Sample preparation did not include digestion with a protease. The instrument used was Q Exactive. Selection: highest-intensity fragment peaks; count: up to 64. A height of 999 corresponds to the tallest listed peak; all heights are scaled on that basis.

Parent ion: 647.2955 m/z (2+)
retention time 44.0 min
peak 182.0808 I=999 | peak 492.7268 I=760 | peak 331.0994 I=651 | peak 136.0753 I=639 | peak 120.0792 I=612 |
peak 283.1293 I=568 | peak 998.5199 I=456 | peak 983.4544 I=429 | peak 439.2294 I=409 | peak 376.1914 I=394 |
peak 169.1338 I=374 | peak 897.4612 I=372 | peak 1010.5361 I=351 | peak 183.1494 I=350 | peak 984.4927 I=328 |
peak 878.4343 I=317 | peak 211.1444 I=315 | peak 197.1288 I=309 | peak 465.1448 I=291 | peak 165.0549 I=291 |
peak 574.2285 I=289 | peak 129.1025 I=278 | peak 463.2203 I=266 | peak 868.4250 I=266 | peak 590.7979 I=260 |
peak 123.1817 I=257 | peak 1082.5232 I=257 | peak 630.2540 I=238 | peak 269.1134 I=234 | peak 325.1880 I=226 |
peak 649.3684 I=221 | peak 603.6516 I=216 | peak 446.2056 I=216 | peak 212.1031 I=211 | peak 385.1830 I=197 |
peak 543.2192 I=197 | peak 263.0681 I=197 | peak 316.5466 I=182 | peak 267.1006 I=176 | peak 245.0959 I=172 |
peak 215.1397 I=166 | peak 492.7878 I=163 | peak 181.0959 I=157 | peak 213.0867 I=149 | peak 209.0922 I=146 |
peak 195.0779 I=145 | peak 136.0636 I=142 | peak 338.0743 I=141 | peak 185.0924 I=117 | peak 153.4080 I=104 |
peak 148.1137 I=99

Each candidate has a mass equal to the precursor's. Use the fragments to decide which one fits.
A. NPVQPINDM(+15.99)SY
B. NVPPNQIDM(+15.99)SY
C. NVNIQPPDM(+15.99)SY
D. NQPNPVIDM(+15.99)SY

Best fit: A
b and y ions that find a matching peak: 6 for A, 3 for B, 3 for C and 3 for D.

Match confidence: 99%
What each peak is: 136.08: imm. Y, 182.08: y1, 195.08: b2-NH3, 212.10: b2, 269.11: y2, 325.19: int. PVQ, 439.23: b4, 649.37: b6, 878.43: b8